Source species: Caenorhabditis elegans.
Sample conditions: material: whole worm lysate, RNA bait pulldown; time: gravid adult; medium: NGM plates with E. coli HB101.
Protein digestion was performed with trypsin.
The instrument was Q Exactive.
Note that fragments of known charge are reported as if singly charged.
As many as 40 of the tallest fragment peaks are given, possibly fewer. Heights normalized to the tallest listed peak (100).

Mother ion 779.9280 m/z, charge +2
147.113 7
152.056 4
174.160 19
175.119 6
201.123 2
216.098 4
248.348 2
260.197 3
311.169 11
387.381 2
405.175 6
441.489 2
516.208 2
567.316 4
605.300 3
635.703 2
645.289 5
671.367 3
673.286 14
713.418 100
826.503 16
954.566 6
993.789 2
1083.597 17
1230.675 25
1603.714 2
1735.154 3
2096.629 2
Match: ISQFEQIPLDQLK - confident, 99%
PTMs: none
Molecular formula: C71H115N17O22
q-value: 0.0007
Precursor neutral mass: 1557.841 Da
Peptide ends: one end was not made by the enzyme
Stretches of unproven order: I1-S2, P8-Q11
Ions assigned: 147.11 [y1] | 201.12 [b2] | 216.10 [int(SQ)] | 260.20 [y2] | 311.17 [b3-H2O] | 405.18 [int(QFE)] | 567.32 [int(PLDQL)] | 605.30 [b5] | 713.42 [y6] | 826.50 [y7] | 954.57 [y8] | 1083.60 [y9] | 1230.68 [y10]